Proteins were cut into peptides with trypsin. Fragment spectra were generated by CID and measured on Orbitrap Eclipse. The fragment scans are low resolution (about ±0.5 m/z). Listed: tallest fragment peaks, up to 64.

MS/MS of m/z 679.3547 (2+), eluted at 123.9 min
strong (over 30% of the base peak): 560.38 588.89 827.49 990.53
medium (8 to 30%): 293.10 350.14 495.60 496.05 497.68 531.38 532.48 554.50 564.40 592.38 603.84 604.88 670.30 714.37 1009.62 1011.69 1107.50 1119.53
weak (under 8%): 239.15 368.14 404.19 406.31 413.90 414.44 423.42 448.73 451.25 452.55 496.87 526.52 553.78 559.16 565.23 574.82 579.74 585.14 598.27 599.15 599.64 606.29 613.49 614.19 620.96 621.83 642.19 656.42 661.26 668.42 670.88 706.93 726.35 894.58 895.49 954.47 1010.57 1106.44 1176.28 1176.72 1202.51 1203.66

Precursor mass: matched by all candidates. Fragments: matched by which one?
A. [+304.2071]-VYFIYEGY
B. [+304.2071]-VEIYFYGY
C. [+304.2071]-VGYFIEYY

Candidate A, [+304.2071]-VYFIYEGY. For the b and y ions, the match counts are 10 for A, 5 for B and 3 for C.

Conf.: 0.99
Peak annotations: 827.49 [b4], 990.53 [b5], 531.38 [y4], 714.37 [b3], 1119.53 [b6], 350.14 [y3-18], 670.30 [precursor-18^2], 532.48 [y4 M+1], 239.15 [y2], 368.14 [y3], 954.47 [y7], 404.19 [b1], 1176.72 [b7]